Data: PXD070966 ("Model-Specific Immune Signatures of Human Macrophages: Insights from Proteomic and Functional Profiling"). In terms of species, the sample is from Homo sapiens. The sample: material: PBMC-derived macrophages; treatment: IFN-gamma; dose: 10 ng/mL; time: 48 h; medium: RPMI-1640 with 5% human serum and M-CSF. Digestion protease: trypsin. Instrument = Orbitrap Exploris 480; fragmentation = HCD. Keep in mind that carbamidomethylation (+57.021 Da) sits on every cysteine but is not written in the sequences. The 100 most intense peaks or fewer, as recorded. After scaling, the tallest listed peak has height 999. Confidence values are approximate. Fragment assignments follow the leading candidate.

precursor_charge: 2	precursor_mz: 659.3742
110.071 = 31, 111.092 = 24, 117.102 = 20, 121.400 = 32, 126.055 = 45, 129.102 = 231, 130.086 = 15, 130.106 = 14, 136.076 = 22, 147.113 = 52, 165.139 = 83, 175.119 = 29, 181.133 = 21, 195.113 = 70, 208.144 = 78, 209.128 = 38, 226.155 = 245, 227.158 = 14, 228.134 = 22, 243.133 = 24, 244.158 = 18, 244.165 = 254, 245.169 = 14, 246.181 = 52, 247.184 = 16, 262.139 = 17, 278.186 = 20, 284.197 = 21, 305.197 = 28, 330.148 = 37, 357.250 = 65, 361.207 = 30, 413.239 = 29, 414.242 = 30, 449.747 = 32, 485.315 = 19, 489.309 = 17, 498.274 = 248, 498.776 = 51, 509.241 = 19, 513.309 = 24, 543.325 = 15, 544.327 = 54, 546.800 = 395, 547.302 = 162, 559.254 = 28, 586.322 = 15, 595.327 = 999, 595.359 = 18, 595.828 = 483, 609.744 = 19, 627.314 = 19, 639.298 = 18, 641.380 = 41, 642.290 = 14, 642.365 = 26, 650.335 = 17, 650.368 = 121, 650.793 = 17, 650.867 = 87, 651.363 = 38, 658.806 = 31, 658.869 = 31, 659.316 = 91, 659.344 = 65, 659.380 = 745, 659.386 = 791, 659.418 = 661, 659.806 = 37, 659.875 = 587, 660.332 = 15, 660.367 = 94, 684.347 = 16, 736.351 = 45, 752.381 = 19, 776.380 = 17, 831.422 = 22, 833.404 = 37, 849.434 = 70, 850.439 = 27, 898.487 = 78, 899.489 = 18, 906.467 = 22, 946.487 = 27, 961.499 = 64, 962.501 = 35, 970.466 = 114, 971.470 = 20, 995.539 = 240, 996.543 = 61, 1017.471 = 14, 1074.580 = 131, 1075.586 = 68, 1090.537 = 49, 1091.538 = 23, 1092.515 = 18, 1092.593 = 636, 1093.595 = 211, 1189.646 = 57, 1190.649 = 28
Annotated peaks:
y(1)	147.113
y(2)	244.165
y(3)	357.250
y(8)	898.487
y(8)++	449.747
y(9)	995.539
y(9)++	498.274
y(10)	1092.593
y(10)++	546.800
y(11)	1189.646
y(11)++	595.327
b(2)	226.155
b(9)	961.499
b(10)	1074.580
b(11)++	586.322
y(1)-H2O	129.102
y(1)-NH3	130.086
b(2)-H2O	208.144
b(2)-NH3	209.128
b(3)-H2O	305.197
p-H2O++	650.368
internal PP	195.113
internal PPEVTD	639.298
y(1)-H2O isotope	130.106
b(2) isotope	227.158
y(2) isotope	245.169
y(9)++ isotope	498.776
y(10)++ isotope	547.302
y(11)++ isotope	595.828
p-H2O++ isotope	650.867
y(8) isotope	899.489
b(9) isotope	962.501
y(9) isotope	996.543
b(10) isotope	1075.586
y(10) isotope	1093.595
y(11) isotope	1190.649
ID: KPPPPEVTDLPK
Estimated confidence: 99%
Elemental formula: C61H100N14O18
Precursor error: -0.1 ppm
Intensity explained: 53%
Protein: PML-RARA-regulated adapter molecule 1 (PRAM1, Q96QH2)
Precursor neutral mass: 1316.734 Da